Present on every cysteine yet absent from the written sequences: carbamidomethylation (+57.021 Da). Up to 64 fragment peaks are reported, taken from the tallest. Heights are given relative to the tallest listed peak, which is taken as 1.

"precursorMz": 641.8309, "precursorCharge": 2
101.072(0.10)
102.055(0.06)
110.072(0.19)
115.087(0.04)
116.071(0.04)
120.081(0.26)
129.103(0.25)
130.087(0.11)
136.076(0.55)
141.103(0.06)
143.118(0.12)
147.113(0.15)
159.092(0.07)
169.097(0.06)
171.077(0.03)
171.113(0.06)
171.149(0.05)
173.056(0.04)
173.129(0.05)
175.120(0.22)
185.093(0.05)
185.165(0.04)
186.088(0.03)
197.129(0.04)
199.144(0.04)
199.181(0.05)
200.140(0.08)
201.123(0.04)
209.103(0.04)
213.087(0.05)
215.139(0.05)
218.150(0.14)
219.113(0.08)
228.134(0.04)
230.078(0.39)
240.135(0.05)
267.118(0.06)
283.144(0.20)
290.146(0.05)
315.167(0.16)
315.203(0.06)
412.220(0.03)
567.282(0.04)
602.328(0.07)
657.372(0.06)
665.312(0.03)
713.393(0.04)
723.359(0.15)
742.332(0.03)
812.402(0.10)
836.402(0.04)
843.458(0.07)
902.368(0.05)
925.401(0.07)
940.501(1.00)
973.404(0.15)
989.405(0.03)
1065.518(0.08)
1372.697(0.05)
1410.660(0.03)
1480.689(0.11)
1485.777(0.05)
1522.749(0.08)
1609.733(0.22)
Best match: N[Deamidated]GGLPWARPDAK 95%
Calculated monoisotopic mass: 1281.6466 Da
Matched intensity: 42%
Bond coverage: 7 of 11
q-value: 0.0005
Precursor neutral mass: 1281.647 Da
Order not fixed by the main ion series: N1-G2, A7-D10
Peak assignments: {"y8": 940.501, "b3": 230.078, "y1-H2O": 129.103, "y3-H2O": 315.167, "y1": 147.113, "int PWARPD": 723.359, "y2": 218.150, "y1-NH3": 130.087, "b10": 1065.518, "y2-H2O": 200.140, "y7": 843.458, "imm. W": 159.092, "y6": 657.372, "b2": 173.056, "y2-NH3": 201.123, "b8-NH3": 836.402, "int GGL": 228.134, "y4-H2O": 412.220}

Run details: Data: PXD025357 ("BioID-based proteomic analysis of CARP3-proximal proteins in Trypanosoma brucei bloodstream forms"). The sample was obtained from Trypanosoma brucei. Experimental condition: material: cells; time: bloodstream form. Enzyme: trypsin. MS used: Q Exactive. Fragment peaks have been charge-reduced to 1+ wherever their charge could be determined.